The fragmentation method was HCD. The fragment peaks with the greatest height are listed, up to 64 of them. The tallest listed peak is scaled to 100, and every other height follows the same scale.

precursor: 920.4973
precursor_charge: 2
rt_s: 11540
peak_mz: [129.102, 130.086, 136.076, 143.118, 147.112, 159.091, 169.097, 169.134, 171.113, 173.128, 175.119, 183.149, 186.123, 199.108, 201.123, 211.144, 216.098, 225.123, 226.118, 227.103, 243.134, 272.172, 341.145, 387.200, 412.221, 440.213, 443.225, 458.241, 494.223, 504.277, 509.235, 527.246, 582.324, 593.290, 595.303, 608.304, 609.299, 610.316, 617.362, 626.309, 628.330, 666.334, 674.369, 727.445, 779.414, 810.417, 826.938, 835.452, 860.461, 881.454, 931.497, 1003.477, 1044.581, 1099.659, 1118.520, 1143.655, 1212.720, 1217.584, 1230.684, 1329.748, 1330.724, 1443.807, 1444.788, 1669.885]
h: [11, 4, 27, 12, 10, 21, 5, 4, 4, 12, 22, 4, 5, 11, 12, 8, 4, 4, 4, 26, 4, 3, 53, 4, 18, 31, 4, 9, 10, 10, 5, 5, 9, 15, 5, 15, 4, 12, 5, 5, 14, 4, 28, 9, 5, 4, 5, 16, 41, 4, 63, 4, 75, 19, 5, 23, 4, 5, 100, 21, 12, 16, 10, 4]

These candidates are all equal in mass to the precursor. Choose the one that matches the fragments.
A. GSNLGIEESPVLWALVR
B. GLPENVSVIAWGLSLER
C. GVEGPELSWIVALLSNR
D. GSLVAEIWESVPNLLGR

Candidate B: GLPENVSVIAWGLSLER.

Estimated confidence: 0.99
What each peak is: 143.118 -> a2; 159.091 -> Imm-W; 171.113 -> b2; 173.128 -> LS-CO internal; 175.119 -> y1; 183.149 -> LP-CO internal; 199.108 -> PE-CO internal; 201.123 -> LS internal; 211.144 -> LP internal; 225.123 -> LE-H2O internal; 227.103 -> PE internal; 243.134 -> LE internal; 341.145 -> PEN internal; 440.213 -> PENV internal; 494.223 -> b5-NH3; 504.277 -> y4; 527.246 -> PENVS internal; 582.324 -> a6; 593.290 -> b6-NH3; 610.316 -> b6; 617.362 -> y5; 626.309 -> PENVSV internal; 826.938 -> y15-NH3++; 835.452 -> y15++; 860.461 -> y7; 931.497 -> y8; 1044.581 -> y9; 1143.655 -> y10; 1230.684 -> y11; 1329.748 -> y12; 1443.807 -> y13; 1669.885 -> y15